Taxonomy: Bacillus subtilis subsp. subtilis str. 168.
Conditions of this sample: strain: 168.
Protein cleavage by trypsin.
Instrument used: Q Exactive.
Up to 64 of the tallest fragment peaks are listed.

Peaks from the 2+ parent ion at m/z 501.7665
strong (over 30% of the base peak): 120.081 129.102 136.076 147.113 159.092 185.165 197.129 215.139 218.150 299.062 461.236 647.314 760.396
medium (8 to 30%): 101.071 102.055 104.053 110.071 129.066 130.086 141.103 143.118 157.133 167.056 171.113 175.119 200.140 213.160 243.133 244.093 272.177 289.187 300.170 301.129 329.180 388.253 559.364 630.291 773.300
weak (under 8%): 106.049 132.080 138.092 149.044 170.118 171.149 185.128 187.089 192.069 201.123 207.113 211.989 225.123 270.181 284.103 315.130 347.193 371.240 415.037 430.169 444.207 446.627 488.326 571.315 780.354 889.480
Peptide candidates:
#1 EILWNEAK (0.99)
Modifications: none
Formula: C46H71N11O14
Monoisotopic mass: 1001.5182 Da
Share of listed intensity explained: 50%
Cleavages seen: 6 of 7
Organism: Bacillus subtilis
Precursor neutral mass: 1001.518 Da
Residues whose order the peaks leave open: E1-I2
Identified fragments: 102.055 [a1], 129.102 [y1-H2O], 130.086 [y1-NH3], 147.113 [y1], 159.092 [immonium W], 200.140 [y2-H2O], 201.123 [y2-NH3], 215.139 [a2], 218.150 [y2], 225.123 [b2-H2O], 243.133 [b2], 244.093 [int. NE], 272.177 [int. LW-CO], 300.170 [int. LW], 301.129 [int. WN], 315.130 [int. NEA], 329.180 [y3-H2O], 347.193 [y3], 430.169 [int. WNE], 444.207 [y4-NH3], 461.236 [y4], 630.291 [y5-NH3], 647.314 [y5], 760.396 [y6]